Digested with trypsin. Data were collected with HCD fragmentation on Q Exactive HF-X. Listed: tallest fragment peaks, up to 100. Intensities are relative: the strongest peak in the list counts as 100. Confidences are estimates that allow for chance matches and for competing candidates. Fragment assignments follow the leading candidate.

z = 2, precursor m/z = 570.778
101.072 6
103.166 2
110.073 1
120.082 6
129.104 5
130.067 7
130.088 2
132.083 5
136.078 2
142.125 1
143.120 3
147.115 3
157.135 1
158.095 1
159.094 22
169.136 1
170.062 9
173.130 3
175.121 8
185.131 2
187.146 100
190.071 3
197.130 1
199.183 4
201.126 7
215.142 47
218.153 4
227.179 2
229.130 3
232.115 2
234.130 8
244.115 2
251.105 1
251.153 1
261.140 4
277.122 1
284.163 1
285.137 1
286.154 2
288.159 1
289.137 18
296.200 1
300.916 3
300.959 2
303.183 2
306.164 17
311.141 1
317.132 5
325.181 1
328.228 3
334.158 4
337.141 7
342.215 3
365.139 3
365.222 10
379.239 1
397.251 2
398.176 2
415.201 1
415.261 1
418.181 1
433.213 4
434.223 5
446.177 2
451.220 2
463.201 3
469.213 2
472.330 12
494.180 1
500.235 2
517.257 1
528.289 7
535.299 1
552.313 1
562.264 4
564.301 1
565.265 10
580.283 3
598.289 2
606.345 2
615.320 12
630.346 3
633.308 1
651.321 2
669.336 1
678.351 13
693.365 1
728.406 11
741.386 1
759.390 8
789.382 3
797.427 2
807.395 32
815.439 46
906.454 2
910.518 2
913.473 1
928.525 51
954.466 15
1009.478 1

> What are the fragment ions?
175.121 -> y1 +R | 303.183 -> y2 +Q | 434.223 -> y3 +M | 565.265 -> y4 +M | 678.351 -> y5 +L | 807.395 -> y6 +E | 954.466 -> y7 +F | 334.158 -> b2 +WF | 463.201 -> b3 +E | 158.095 -> y1-NH3 | 286.154 -> y2-NH3 | 789.382 -> y6-H2O | 306.164 -> a2 | 562.264 -> prec-NH3 2+ | 101.072 -> Imm-Q | 120.082 -> Imm-F | 159.094 -> Imm-W

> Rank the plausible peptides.
WFELMMQR [very strong, 99%]

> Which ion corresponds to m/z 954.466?
The ion y7 gives the peak at m/z 954.466; it corresponds to the last 7 residues (FELMMQR), charge 1+.

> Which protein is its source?
DNA polymerase III subunit delta (KII88_08775, A0AB35G1U0, Leuconostoc gelidum), residues 195 to 202 (not unique: other genes encoding it, 2).

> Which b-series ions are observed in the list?
b2 and b3.

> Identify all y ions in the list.
y1, y2, y3, y4, y5, y6 and y7.